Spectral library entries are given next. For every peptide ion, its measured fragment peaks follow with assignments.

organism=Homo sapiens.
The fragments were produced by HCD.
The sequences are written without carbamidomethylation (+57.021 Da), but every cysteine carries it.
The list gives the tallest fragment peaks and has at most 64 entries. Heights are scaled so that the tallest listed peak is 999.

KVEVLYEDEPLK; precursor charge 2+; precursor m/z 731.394
101.071   36
101.108   85 (a1)
102.056   78 (imm. E)
110.072   121
112.087   35
120.081   94
129.066   33
129.102   999 (y1-H2O)
129.112   45
130.086   47 (y1-NH3)
136.076   123 (imm. Y)
147.113   204 (y1)
159.092   83
175.119   230
183.150   150
201.124   129
211.145   33 (b2-NH3)
212.104   34
215.139   228
225.124   33
228.171   93 (b2)
229.119   90
232.140   254
239.114   39
240.098   107
243.134   212
257.125   44
260.197   34 (y2)
262.140   35
300.155   40
352.197   37
353.182   128
357.210   79 (b3)
357.250   291 (y3)
373.209   48
446.260   36
456.286   46 (b4)
457.244   41
468.282   97 (y4-H2O)
486.293   86 (y4)
541.368   36 (a5)
569.367   35 (b5)
601.321   50 (y5)
648.317   33
653.775   47
663.284   40
695.345   114
712.372   633
713.364   983
722.865   35
833.404   44
893.416   236 (y7)
913.445   230
914.443   275
920.438   164
980.509   265
1006.514   237 (y8)
1033.511   33
1034.527   36
1105.561   206 (b9)
1216.608   36 (y10-H2O)
1234.615   364 (y10)
1315.667   35 (b11)
1333.676   111 (y11)
Confidence in the match: 99%

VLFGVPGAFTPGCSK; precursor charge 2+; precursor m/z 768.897
120.081   87 (imm. F)
129.102   32 (y1-H2O)
155.081   32 (internal-PG)
183.148   13
185.165   146 (a2)
205.097   70 (internal-FG)
211.144   19
213.160   172 (b2)
222.124   16
226.118   37 (internal-PGA)
233.164   18 (internal-LF-CO)
234.144   11 (y2)
239.212   39
256.165   87
259.144   25
261.159   37 (internal-LF)
267.206   83
270.181   20
276.170   52
304.165   172 (internal-FGV)
315.111   25 (internal-PGC)
315.206   25
318.181   71 (internal-LFG)
341.253   14
345.191   19
346.175   31 (internal-FTP)
358.212   19
360.228   28 (b3)
369.249   64
372.228   53
373.186   25 (internal-PGAF)
375.238   59
389.254   117 (a4)
394.175   19 (y3)
402.143   14 (internal-PGCS)
403.233   101
414.273   24
417.249   250 (b4)
420.153   18
451.196   19 (y4)
456.223   40
471.296   51
474.235   35 (internal-PGAFT)
488.323   138 (a5)
502.235   17 (y10-H2O++)
511.242   184 (y10++)
516.318   52 (b5)
530.237   28 (y5-H2O)
548.249   550 (y5)
560.776   11 (y11++)
631.291   16 (y6-H2O)
649.296   113 (y6)
788.337   16
796.365   50 (y7)
867.400   27 (y8)
875.371   15
893.378   18
924.421   71 (y9)
977.443   15
1003.469   52 (y10-H2O)
1021.477   999 (y10)
1120.540   16 (y11)
1177.564   49 (y12)
1324.634   33 (y13)
Confidence in the match: 99%

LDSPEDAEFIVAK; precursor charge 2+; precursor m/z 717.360
101.072   45
102.055   113 (imm. E)
110.072   170
120.081   149 (imm. F)
129.102   258 (y1-H2O)
130.086   115 (y1-NH3)
131.081   114
136.076   109
147.113   333 (y1)
157.097   131 (internal-SP-CO)
159.077   76
159.092   112
175.119   115
183.113   111
185.092   150 (internal-SP)
199.107   115 (internal-PE-CO)
200.139   47 (y2-H2O)
201.122   243 (a2)
204.134   35
217.081   39 (internal-ED-CO)
218.149   300 (y2)
227.102   194 (internal-PE)
229.118   582 (b2)
245.075   71 (internal-ED)
258.108   44
274.103   39
294.179   35
298.139   96 (b3-H2O)
314.133   42 (internal-SPE)
316.150   128 (b3)
317.218   233 (y3)
336.166   38
342.130   148 (internal-PED)
430.301   72 (y4)
463.181   38 (internal-DAEF)
503.766   40
542.211   78 (internal-PEDAE)
550.784   46 (y10-H2O++)
559.789   999 (y10++)
577.369   130 (y5)
594.297   126 (y11-H2O++)
603.308   201 (y11++)
609.278   80
644.817   78
664.858   101
689.275   130 (internal-PEDAEF)
706.415   171 (y6)
709.322   127
777.451   204 (y7)
796.380   47
802.356   122
808.385   96
890.402   36
892.477   384 (y8)
901.425   35
1006.520   260
1021.519   361 (y9)
1104.496   68
1118.567   349 (y10)
1120.555   98
1175.543   41
1205.599   170 (y11)
1320.599   48
1321.621   44
Confidence in the match: 99%

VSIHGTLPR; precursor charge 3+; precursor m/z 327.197
110.072   281 (imm. H)
128.108   11
133.087   19
138.067   18
159.114   37 (a2)
164.922   15
166.062   33
173.130   207 (internal-SI-CO)
174.993   631
175.120   37 (y1)
187.110   17 (b2)
195.089   56 (internal-HG)
201.125   18 (internal-SI)
223.157   11 (internal-IH-CO)
234.125   13
251.002   144
251.152   37 (internal-IH)
254.162   10 (y2-H2O)
255.147   78 (y2-NH3)
266.978   12
272.173   88 (y2)
279.147   12
290.164   10
296.137   14 (internal-HGT)
320.174   107 (internal-SIH-H2O)
331.692   154 (y6-H2O++)
338.184   102 (internal-SIH)
340.698   999 (y6++)
379.721   25
385.259   29 (y3)
397.241   36 (y7++)
408.231   11
409.220   18 (internal-IHGT)
414.232   40
431.749   30 (y8-H2O++)
440.757   228 (y8++)
442.279   10
486.307   89 (y4)
499.301   11
525.317   42 (y5-H2O)
543.329   620 (y5)
662.376   17 (y6-H2O)
680.388   211 (y6)
Confidence in the match: 99%